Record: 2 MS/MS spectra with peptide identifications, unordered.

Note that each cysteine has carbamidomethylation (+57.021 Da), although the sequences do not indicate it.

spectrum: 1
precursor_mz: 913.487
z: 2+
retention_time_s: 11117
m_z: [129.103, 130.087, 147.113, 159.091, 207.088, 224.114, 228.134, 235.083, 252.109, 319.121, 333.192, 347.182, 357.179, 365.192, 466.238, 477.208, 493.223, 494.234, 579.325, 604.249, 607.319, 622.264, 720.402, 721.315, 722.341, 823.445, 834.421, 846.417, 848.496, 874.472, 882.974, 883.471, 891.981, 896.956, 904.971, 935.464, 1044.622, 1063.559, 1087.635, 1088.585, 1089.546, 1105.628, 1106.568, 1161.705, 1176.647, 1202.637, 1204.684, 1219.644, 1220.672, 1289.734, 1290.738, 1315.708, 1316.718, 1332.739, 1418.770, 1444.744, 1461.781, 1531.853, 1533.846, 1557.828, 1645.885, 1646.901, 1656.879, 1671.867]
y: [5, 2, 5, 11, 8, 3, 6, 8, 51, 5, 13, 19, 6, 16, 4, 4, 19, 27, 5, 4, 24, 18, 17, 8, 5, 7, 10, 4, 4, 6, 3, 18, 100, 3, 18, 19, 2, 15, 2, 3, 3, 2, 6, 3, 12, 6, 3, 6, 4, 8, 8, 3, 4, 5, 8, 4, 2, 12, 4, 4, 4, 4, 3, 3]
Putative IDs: {"HNLEIIK(+43.01)TLVECWK": "near certain, 99%"}
Marked peaks:
252.109: b2
494.234: b4
607.319: b5
493.223: y3
347.182: b3-H2O
935.464: y7
904.971: precursor-NH3++
622.264: y4
720.402: b6
365.192: b3
333.192: y2
159.091: immonium W
834.421: y6
235.083: b2-NH3
357.179: NLE internal
1202.637: y9-NH3
1106.568: y8
1219.644: y9
228.134: NL internal
874.472: b7-NH3
579.325: a5
147.113: y1
129.103: y1-H2O
1332.739: y10
1316.718: b11-NH3
1444.744: y11-NH3
1557.828: y12-NH3
604.249: y4-H2O
477.208: b4-NH3
466.238: a4
1204.684: b10
1671.867: y13-NH3
224.114: a2
1089.546: y8-NH3
1315.708: y10-NH3
130.087: y1-NH3
1105.628: b9
1087.635: b9-H2O
1461.781: y11

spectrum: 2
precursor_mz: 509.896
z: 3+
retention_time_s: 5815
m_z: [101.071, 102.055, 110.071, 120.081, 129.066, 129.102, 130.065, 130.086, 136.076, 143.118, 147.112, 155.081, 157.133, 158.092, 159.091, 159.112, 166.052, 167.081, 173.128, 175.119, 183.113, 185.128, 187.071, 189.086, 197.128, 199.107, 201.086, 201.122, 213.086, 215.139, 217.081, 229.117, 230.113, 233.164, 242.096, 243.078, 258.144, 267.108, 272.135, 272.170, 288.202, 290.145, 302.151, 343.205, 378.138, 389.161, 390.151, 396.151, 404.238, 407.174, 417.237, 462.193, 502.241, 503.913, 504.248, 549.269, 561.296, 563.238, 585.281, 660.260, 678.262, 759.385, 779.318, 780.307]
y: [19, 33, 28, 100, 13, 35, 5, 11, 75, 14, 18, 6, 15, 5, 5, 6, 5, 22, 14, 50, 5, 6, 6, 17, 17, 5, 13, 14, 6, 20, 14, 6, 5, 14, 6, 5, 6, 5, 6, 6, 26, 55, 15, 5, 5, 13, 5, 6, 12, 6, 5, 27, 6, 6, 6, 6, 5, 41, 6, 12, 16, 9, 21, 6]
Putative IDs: {"QMFLTQTDTGDDR": "near certain, 99%"}
Marked peaks:
120.081: immonium F
290.145: y2
175.119: y1
563.238: y5
462.193: y4
779.318: y7
215.139: LT internal
101.071: a1
189.086: TD-CO internal
197.128: LT-H2O internal
678.262: y6
217.081: TD internal
389.161: b3-H2O
660.260: y6-H2O
502.241: b4-H2O
272.135: y2-H2O
407.174: b3
242.096: b2-H2O
243.078: b2-NH3
230.113: TQ internal
158.092: y1-NH3
390.151: b3-NH3

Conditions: Species of origin: Homo sapiens. Protease for the digest: trypsin. Tandem mass spectra were obtained by HCD.